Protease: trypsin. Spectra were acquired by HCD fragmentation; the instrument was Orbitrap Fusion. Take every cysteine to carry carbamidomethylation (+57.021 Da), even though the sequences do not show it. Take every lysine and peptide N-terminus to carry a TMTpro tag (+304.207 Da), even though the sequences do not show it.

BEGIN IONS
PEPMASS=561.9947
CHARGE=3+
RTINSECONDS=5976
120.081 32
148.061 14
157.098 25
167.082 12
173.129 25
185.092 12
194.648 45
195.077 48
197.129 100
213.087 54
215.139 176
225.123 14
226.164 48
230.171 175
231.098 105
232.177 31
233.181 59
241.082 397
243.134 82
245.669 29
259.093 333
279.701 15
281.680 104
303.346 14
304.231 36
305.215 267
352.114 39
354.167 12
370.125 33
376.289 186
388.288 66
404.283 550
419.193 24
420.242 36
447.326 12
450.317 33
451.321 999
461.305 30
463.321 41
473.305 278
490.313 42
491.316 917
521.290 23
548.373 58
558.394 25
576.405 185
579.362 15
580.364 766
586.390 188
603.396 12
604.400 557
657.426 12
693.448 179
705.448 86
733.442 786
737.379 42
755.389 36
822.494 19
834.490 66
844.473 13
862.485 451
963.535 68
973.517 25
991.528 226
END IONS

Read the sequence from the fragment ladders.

Precursor (3+) at m/z 561.9947: neutral mass 1682.962 Da.

y series, C-terminal end first, starting from the mass of water plus a proton (19.018):
y1 451.321: +432.303 = K(+304.21)
y2 580.364: +129.043 = E
y3 693.448: +113.084 = L/I
y4 822.494: +129.046 = E
How far from the last y ion to MH+? 861.48 = a gap (residues unknown)

From a start of one proton (1.007), the b ions read from the N-terminal end:
b1 404.283: +403.276 = V with the terminal +304.21
b2 491.316: +87.033 = S
b3 604.400: +113.084 = L/I
b4 733.442: +129.042 = E
b5 862.485: +129.043 = E
b6 991.528: +129.043 = E
From the last b ion up to MH+ less water: 674.43 = a gap (residues unknown)

The spectrum is assigned to VSIEEELEK, calculated mass 1682.959 Da. The mass differences alone cannot distinguish L from I.

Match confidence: high
Marked peaks:
y1	451.321
y1^2	226.164
y2	580.364
y3	693.448
y4	822.494
b1	404.283
b2	491.316
b3	604.400
b4	733.442
b5	862.485
b6	991.528
y2-H2O^2	281.680
b2-H2O	473.305
b3-H2O	586.390
b5-H2O	844.473
b6-H2O	973.517
a1	376.289
a2	463.321
a3	576.405
a4	705.448
a5	834.490
a6	963.535
int. IE-CO	215.139
int. IE-H2O	225.123
int. EE-CO	231.098
int. EE-H2O	241.082
int. IE	243.134
int. EE	259.093
intact tag	305.215